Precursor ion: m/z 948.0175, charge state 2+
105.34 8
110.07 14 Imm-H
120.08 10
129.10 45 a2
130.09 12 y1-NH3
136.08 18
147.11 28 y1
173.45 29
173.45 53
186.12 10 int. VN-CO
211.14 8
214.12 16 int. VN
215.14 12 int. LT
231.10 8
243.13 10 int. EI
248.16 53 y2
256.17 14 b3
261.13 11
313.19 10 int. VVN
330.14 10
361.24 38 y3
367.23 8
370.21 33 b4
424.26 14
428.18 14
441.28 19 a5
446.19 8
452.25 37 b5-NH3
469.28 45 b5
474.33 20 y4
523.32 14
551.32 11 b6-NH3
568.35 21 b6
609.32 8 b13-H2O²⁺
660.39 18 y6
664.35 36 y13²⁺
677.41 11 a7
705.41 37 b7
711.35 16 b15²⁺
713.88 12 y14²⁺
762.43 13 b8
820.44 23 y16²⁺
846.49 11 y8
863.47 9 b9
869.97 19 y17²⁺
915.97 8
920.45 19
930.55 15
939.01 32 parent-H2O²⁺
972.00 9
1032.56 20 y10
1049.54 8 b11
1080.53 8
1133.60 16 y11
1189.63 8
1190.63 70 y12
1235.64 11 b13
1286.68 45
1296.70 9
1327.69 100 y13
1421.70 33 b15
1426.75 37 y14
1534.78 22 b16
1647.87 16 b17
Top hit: GVVNVVHGTGESVGEILTK, almost certain
PTMs: none; Calculated monoisotopic mass: 1894.0160 Da; Share of listed intensity explained: 75%; Source protein: Aldehyde dehydrogenase (SMUL_0213, A0AA86AIW5); Observed mass: 1894.020 Da

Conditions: The study's record names Sulfurospirillum multivorans and Sulfurospirillum cavolei NBRC 109482. Experimental condition: material: cells; extract: crude extract, short SDS gel cleanup. The proteins were cleaved with trypsin. How were the spectra acquired? On Orbitrap Fusion, using HCD.